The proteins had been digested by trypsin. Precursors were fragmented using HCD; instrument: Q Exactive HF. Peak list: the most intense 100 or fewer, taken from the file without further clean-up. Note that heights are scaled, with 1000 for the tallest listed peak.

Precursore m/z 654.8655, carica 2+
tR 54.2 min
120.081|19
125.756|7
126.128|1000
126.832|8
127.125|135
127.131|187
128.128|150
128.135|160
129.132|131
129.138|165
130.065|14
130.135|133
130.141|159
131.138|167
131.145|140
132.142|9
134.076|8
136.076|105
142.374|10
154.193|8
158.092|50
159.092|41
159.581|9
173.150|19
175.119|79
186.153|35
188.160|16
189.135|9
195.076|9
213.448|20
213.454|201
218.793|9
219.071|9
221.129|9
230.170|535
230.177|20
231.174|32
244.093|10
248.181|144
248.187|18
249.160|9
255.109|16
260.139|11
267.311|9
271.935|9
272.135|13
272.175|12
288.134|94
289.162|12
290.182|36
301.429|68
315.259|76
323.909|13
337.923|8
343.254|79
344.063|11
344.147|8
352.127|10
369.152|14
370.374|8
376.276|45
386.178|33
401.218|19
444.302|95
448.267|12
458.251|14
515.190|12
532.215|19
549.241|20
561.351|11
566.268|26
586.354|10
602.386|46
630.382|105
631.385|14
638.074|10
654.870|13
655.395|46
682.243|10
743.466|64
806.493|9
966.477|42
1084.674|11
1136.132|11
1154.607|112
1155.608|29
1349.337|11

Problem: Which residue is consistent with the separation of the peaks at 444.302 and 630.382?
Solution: Spacing 186.080 -> tryptophan (W), residue mass 186.079.

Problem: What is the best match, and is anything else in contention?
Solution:
* (tmt)-ITWIYNNR - 0.99

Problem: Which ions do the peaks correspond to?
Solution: {"175.119": "y1", "289.162": "y2", "566.268": "y4", "966.477": "y7", "343.254": "b1", "444.302": "b2", "630.382": "b3", "743.466": "b4", "158.092": "y1-NH3", "272.135": "y2-NH3", "386.178": "y3-NH3", "549.241": "y4-NH3", "315.259": "a1", "602.386": "a3", "654.870": "prec(2+)", "401.218": "int TWI", "136.076": "immonium Y", "159.092": "immonium W", "230.170": "whole tag", "126.128": "reporter ion", "127.125": "reporter ion", "127.131": "reporter ion", "128.128": "reporter ion", "128.135": "reporter ion", "129.132": "reporter ion", "129.138": "reporter ion", "130.135": "reporter ion", "130.141": "reporter ion", "131.138": "reporter ion", "131.145": "reporter ion", "132.142": "reporter ion isotope", "231.174": "whole tag isotope", "631.385": "b3 isotope"}

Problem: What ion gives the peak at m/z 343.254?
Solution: mz=343.254; ion=b1; description=the first residue (I), charge 1+

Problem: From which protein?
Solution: Protein-glutamine gamma-glutamyltransferase E (Tgm3, Q08189), residues 398 to 405.

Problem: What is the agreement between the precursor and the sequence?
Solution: Using the theoretical m/z of 654.8667, one obtains an error of -1.9 ppm.